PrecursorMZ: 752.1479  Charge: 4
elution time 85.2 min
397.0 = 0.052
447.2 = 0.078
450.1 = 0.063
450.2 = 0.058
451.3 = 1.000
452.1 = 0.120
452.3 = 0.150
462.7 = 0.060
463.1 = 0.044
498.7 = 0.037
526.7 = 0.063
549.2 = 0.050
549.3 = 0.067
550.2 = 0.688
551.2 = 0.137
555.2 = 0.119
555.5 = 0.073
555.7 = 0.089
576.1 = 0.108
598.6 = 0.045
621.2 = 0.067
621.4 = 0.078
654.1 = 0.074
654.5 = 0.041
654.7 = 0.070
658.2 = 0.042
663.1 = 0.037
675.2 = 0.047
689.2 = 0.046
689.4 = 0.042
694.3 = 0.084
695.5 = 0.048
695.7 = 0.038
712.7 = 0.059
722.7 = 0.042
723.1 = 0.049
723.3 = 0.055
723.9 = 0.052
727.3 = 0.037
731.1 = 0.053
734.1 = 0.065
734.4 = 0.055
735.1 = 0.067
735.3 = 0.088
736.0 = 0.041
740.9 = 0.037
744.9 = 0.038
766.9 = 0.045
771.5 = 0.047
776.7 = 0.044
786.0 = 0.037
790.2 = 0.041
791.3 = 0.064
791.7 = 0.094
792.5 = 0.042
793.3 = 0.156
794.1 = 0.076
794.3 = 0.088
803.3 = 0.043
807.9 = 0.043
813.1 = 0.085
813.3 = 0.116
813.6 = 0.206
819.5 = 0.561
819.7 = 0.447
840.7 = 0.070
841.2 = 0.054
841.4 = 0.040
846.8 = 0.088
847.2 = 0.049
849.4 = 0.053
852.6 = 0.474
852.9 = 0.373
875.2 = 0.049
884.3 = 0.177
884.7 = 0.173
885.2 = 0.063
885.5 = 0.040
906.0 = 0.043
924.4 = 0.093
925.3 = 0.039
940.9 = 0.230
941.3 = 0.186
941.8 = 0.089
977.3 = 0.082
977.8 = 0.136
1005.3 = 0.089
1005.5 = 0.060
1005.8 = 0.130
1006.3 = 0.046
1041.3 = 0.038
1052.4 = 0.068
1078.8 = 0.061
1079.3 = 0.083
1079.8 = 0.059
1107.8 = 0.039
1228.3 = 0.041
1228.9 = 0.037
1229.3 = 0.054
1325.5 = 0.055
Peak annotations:
y1+ +K[TMTpro] 451.3
y2+ +V 550.2
y3+ +A 621.4
y4+ +N 735.3
y6+ +GG 849.4
y15++ 977.8
b3+ +[TMTpro]-FIE 694.3
b4+ +V 793.3
b5+ +M 924.4
b6+ +Q 1052.4
b9+ +GSE 1325.5
b11++ +QQ 791.7
b12++ +W 884.3
b13++ +I 940.9
b14++ +E 1005.8
b15++ +F 1079.3
y2+ isotope 551.2
b3+ isotope 695.5
b5+ isotope 925.3
Proposed peptides:
- [TMTpro]-FIEVMQGSEQQWIEFGGNAVK[TMTpro] (very high, 99%)
PTMs: a TMTpro tag on the N-terminus and a TMTpro tag on K21; Molecular formula: C124[13C]14H211N29[15N]4O39S; Backbone bonds with an ion: 14 of 20; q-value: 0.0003; Source protein: RNA-binding protein 12B (RBM12B, Q8IXT5); Species: Homo sapiens; Measured neutral mass: 3004.562 Da

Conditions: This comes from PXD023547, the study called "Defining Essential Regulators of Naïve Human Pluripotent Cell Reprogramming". The sample material stems from Homo sapiens. Sample details: material: pluripotent stem cell chromatin; extract: anti-PCGF3+5 chromatin immunoprecipitation (RIME). Cleaved with trypsin. For these measurements the instrument was Orbitrap Fusion Lumos and fragmentation was done by CID. Fragments were measured at unit resolution, so match them within 0.5 m/z.